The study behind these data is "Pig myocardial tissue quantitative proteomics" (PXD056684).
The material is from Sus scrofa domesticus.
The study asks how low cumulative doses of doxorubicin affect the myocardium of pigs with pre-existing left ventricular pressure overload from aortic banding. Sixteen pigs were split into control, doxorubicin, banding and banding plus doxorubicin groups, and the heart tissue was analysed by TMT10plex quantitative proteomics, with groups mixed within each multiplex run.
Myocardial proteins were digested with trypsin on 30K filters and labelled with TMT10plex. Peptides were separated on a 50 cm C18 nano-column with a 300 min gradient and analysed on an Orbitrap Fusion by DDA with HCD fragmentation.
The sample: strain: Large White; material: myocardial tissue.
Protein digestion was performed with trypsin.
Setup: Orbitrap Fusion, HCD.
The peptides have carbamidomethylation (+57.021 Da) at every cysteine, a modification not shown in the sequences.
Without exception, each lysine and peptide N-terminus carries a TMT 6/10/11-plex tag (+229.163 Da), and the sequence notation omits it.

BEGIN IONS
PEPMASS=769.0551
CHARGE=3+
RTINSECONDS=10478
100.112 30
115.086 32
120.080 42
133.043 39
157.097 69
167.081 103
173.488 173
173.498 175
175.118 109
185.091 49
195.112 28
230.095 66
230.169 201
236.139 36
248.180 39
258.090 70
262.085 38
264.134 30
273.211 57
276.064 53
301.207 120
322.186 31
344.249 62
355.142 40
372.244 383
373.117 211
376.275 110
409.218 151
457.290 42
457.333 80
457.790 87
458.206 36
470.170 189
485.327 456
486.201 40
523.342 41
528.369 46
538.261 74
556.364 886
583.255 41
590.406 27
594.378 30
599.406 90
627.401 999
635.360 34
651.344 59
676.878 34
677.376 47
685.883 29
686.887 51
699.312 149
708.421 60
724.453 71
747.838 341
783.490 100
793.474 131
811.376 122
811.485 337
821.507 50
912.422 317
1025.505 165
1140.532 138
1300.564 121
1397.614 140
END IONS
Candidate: AAIAAPSPPCDITCLESFR, probability 0.99
Modified residues: only the fixed ones | Formula: C97[13C]4H162N25[15N]O31S2 | Theoretical neutral mass: 2304.1445 Da | Error: -0.5 ppm | Explained intensity: 85% | Neutral mass: 2304.143 Da
Fragment assignments: 175.118 y1; 322.186 y2; 409.218 y3; 538.261 y4; 651.344 y5; 811.376 y6; 912.422 y7; 1025.505 y8; 1140.532 y9; 1300.564 y10; 1397.614 y11; 699.312 y11^2; 747.838 y12^2; 301.207 b1; 372.244 b2; 485.327 b3; 556.364 b4; 627.401 b5; 724.453 b6; 811.485 b7; 793.474 b7-H2O; 273.211 a1; 344.249 a2; 457.333 a3; 528.369 a4; 599.406 a5; 783.490 a7; 157.097 internal PS-CO; 167.081 internal PS-H2O; 185.091 internal PS; 195.112 internal PP; 230.095 internal PC-CO; 258.090 internal PC; 262.085 internal TC; 276.064 internal CD; 355.142 internal PPC; 373.117 internal PCD; 470.170 internal PPCD; 486.201 internal PCDI; 583.255 internal PPCDI; 120.080 immonium F; 133.043 immonium C(cam); 230.169 cleaved tag